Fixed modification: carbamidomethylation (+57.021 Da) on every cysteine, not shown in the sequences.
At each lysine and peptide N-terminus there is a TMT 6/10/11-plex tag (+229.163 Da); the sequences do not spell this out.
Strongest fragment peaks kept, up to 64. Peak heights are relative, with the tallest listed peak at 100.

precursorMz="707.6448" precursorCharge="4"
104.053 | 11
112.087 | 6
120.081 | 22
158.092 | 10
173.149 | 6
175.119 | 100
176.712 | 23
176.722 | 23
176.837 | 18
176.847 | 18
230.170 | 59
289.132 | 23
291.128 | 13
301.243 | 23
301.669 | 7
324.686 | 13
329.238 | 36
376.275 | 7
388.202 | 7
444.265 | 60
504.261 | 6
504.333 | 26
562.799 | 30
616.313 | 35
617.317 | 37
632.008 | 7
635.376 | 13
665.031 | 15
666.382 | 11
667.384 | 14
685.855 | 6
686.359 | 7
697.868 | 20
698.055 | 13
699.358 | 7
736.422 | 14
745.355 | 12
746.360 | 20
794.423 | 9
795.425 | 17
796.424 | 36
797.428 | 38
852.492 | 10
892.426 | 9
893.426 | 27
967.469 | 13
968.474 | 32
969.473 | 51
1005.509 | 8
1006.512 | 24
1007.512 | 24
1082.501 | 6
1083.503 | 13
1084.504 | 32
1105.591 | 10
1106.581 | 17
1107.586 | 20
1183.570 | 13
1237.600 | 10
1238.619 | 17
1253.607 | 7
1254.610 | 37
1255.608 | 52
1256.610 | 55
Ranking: {"RFDVYVDPDKEAVVTMGAK": "99%"}
Molecular formula: C119[13C]12H210N27[15N]3O36S
Monoisotopic mass: 2826.5558 Da
Bonds covered: 9 of 18
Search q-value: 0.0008
Source protein: Aminotransferase (DQK91_00465, A0A6P1ZKY0)
Protein positions: 86-104
Species: Oceanidesulfovibrio marinus
Neutral mass: 2826.550 Da
Order not fixed by the main ion series: R1-D3, V4-D7, P8-A12
Ion assignments:
104.053 | 11 <imm M>
112.087 | 6 <imm R-NH3>
120.081 | 22 <imm F>
158.092 | 10 <?>
173.149 | 6 <?>
175.119 | 100 <?>
176.712 | 23 <?>
176.722 | 23 <?>
176.837 | 18 <?>
176.847 | 18 <?>
230.170 | 59 <cleaved tag>
289.132 | 23 <?>
291.128 | 13 <?>
301.243 | 23 <?>
301.669 | 7 <?>
324.686 | 13 <b3++>
329.238 | 36 <?>
376.275 | 7 <y1>
388.202 | 7 <?>
444.265 | 60 <?>
504.261 | 6 <?>
504.333 | 26 <y3>
562.799 | 30 <b7++>
616.313 | 35 <?>
617.317 | 37 <?>
632.008 | 7 <b12+++>
635.376 | 13 <y4>
665.031 | 15 <b13+++>
666.382 | 11 <?>
667.384 | 14 <?>
685.855 | 6 <?>
686.359 | 7 <?>
697.868 | 20 <?>
698.055 | 13 <b14+++>
699.358 | 7 <?>
736.422 | 14 <y5>
745.355 | 12 <?>
746.360 | 20 <?>
794.423 | 9 <b17+++>
795.425 | 17 <?>
796.424 | 36 <?>
797.428 | 38 <?>
852.492 | 10 <y12++>
892.426 | 9 <?>
893.426 | 27 <?>
967.469 | 13 <?>
968.474 | 32 <?>
969.473 | 51 <?>
1005.509 | 8 <?>
1006.512 | 24 <?>
1007.512 | 24 <?>
1082.501 | 6 <?>
1083.503 | 13 <?>
1084.504 | 32 <?>
1105.591 | 10 <?>
1106.581 | 17 <b7-H2O>
1107.586 | 20 <b7-H2O M+1>
1183.570 | 13 <?>
1237.600 | 10 <?>
1238.619 | 17 <?>
1253.607 | 7 <?>
1254.610 | 37 <?>
1255.608 | 52 <?>
1256.610 | 55 <?>

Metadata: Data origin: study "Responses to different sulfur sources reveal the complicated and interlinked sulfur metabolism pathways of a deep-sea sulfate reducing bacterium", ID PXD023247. Material from Oceanidesulfovibrio marinus was analysed. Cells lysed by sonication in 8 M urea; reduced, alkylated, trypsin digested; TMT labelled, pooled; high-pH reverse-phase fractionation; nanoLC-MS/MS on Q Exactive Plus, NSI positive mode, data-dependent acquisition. The sample: run type: fraction series; strain: CS1; material: cells. The peptides come from proteins digested with trypsin. Data were collected with HCD fragmentation on Q Exactive Plus.